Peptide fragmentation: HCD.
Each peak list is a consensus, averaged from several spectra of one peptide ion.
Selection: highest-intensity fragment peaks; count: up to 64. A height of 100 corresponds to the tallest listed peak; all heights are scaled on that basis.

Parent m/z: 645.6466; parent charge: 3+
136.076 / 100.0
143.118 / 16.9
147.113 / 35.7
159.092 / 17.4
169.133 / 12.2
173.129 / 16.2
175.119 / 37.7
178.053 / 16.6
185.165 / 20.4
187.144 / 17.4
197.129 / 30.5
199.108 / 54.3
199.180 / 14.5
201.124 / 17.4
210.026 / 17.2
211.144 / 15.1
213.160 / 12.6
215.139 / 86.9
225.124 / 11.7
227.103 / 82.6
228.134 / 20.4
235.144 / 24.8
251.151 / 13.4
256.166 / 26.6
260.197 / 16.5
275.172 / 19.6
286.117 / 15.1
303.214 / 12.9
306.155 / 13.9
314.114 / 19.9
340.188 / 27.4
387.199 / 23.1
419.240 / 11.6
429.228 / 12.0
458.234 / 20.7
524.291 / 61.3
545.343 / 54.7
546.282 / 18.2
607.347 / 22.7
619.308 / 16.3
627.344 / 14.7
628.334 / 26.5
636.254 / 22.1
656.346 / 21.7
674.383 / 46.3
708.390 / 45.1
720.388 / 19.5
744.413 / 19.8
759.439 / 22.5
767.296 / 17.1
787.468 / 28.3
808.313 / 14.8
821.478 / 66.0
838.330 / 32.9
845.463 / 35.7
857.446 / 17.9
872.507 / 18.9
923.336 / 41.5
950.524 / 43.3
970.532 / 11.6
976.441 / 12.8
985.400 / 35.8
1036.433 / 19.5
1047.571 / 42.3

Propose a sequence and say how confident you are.
* C[Pyro-carbamidomethyl]AGINHMAFYLELERK (confidence 99%)

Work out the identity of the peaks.
y1 (147.11), y2 (303.21), y4 (545.34), y5 (674.38), y6 (787.47), y7 (950.52), b6 (636.25), b7 (767.30), b8 (838.33), b9 (985.40), immonium Y (136.08)

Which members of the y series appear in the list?
y1, y2, y4, y5, y6 and y7.

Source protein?
Alpha-galactosidase (melA, P06720), residues 198 to 213.

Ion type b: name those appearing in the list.
b6, b7, b8 and b9.